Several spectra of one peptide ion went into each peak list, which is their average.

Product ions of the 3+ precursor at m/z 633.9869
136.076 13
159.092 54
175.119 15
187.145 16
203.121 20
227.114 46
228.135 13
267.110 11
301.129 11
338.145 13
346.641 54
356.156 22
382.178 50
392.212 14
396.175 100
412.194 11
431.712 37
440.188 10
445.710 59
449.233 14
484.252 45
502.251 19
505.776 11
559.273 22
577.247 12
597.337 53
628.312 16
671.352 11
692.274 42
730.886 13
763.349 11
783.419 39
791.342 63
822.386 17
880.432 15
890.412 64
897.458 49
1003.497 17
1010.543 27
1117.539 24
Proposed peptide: TSNHHDVVLNWLKEHA (secure)
Modifications: none; Calculated monoisotopic mass: 1898.9387 Da; Explained intensity: 84%; Cleavages seen: 11 of 15; Protein match: Peroxiredoxin Bcp (bcp, P0AE52); Protein positions: 141-156; Organism: Escherichia coli
Peak assignments: b7 2+ = 396.175, b8 = 890.412, b7 = 791.342, b8 2+ = 445.710, imm. W = 159.092, b6 2+ = 346.641, y5 = 597.337, y7 = 897.458, y2 = 227.114, y4 = 484.252, b6 = 692.274, y6 = 783.419, y8 = 1010.543, b10 = 1117.539, b10 2+ = 559.273, y3 = 356.156, b9 2+ = 502.251, b9 = 1003.497, p-NH3 3+ = 628.312, y7-NH3 = 880.432, y6 2+ = 392.212, y7 2+ = 449.233, y12 2+ = 730.886, y3-H2O = 338.145, int(LN) = 228.135, b5 = 577.247, a4 = 412.194, y8 2+ = 505.776, int(EH) = 267.110, int(NW) = 301.129, a7 = 763.349, b4 = 440.188

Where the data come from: The sample analysed here came from Escherichia coli. The method of fragmentation was HCD.